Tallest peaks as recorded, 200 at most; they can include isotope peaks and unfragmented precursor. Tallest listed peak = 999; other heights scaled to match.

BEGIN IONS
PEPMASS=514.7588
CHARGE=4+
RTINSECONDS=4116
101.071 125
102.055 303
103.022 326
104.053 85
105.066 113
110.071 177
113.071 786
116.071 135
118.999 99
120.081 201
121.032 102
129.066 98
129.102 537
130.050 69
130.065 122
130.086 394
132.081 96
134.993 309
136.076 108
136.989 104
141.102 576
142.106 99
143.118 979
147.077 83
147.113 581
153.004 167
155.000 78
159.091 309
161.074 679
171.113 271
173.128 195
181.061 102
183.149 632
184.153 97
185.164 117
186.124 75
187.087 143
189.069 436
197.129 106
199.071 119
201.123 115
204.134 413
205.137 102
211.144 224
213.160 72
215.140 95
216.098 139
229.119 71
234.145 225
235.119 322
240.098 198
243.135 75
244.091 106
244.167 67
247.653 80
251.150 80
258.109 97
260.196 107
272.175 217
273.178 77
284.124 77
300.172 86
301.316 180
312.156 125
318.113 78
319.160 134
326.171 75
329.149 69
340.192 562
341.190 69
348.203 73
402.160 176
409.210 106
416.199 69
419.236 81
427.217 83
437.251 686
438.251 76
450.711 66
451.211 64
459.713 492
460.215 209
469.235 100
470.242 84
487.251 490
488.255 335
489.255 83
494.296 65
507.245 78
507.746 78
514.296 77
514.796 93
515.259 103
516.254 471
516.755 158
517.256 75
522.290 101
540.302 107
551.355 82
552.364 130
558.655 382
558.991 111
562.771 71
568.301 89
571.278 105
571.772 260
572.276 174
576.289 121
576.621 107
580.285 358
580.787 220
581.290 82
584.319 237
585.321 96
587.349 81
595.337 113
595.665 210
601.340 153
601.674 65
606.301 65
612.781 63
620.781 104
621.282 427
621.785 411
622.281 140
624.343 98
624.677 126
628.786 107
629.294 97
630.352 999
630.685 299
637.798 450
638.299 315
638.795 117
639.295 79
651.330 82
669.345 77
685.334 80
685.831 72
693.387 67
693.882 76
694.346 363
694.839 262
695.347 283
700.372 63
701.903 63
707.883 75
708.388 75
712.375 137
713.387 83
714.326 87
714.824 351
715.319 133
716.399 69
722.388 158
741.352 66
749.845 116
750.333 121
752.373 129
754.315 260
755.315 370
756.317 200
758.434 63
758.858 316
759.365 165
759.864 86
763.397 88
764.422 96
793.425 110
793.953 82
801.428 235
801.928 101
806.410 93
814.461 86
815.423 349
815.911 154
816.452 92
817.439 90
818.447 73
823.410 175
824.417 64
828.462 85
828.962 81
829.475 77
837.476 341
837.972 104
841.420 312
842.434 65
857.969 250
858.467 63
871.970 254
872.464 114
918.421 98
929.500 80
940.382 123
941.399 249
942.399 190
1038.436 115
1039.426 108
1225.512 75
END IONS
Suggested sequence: ESLPIELDQLSGRGSCHSK (strong)
Modifications: none; Calculated mass: 2055.0055 Da; Mass error: +0.3 ppm; Share of listed intensity explained: 22%; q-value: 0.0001; From protein: Oxidation resistance protein 1 (Oxr1, Q4KMM3); Position in protein: 284-302; Organism: Mus musculus; Order not shown by the fragments: E1-L3, Q9-L10, G12-H17
Labelled peaks: 147.113 (y1), 234.145 (y2), 416.199 (y8^2), 918.421 (y9), 459.713 (y9^2), 580.285 (y11^2), 637.798 (y12^2), 694.346 (y13^2), 758.858 (y14^2), 576.289 (y16^3), 427.217 (b4), 540.302 (b5), 669.345 (b6), 129.102 (y1-H2O), 130.086 (y1-NH3), 450.711 (y9-H2O^2), 507.245 (y10-H2O^2), 571.278 (y11-H2O^2), 571.772 (y11-NH3^2), 685.334 (y13-H2O^2), 199.071 (b2-H2O), 312.156 (b3-H2O), 409.210 (b4-H2O), 522.290 (b5-H2O), 651.330 (b6-H2O), 764.422 (b7-H2O), 102.055 (a1), 568.301 (internal PIELD), 101.071 (imm. Q), 110.071 (imm. H), 451.211 (y9-H2O^2 13C), 460.215 (y9^2 13C), 507.746 (y10-H2O^2 13C), 572.276 (y11-NH3^2 13C), 576.621 (y16^3 13C), 580.787 (y11^2 13C), 581.290 (y11^2 13C2), 638.299 (y12^2 13C), 638.795 (y12^2 13C2), 639.295 (y12^2 13C3), 685.831 (y13-H2O^2 13C), 759.365 (y14^2 13C), 759.864 (y14^2 13C2)

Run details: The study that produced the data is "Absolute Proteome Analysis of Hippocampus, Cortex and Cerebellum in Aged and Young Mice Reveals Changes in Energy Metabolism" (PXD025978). The analysed material came from Mus musculus. Conditions of this sample: strain: C57BL/10J; extract: SDS lysate, MED FASP LysC and trypsin digest. The protein sample was treated with trypsin for digestion. The spectra come from Q Exactive HF, and fragmentation was by HCD.